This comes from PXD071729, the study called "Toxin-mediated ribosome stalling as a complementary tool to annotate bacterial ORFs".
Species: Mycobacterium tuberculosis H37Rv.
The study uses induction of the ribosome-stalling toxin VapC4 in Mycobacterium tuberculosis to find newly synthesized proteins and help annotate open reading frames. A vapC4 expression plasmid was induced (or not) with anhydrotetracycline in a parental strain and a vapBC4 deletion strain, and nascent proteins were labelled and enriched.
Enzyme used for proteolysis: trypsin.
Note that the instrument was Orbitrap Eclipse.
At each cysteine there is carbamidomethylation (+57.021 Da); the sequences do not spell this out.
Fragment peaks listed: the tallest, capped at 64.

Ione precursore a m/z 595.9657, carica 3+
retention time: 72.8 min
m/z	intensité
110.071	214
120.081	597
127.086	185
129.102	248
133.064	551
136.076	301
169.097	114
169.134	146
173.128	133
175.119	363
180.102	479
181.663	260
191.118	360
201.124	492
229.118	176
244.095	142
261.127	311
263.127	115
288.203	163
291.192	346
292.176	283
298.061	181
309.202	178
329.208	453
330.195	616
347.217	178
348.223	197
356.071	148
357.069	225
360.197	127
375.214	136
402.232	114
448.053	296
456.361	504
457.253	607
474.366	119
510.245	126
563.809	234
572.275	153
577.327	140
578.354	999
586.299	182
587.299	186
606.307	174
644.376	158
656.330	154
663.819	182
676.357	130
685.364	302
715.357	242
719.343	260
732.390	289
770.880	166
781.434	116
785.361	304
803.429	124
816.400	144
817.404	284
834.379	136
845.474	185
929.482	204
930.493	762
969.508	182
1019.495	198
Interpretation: DIQPAELGKDFPDNAR 0.99
Mods: none; Molecular formula: C77H120N22O27; Theoretical neutral mass: 1784.8693 Da; Precursor mass error: +3.3 ppm; Explained intensity: 19%; Backbone bonds with an ion: 10 of 15; Protein match: Possible conserved membrane or secreted protein (Rv2969c, O33272); Protein positions: 160-175; Species: Mycobacterium tuberculosis; Measured neutral mass: 1784.875 Da; Order taken from the database: D1-I2, P4-L7, G8-K9
Ions assigned: immonium F (120.081) | y1 (175.119) | a2 (201.124) | b2 (229.118) | y3 (360.197) | y9++ (510.245) | y5 (572.275) | b12++ (656.330) | y13++ (715.357) | y6 (719.343) | b14++ (770.880) | y7 (834.379) | y9 (1019.495)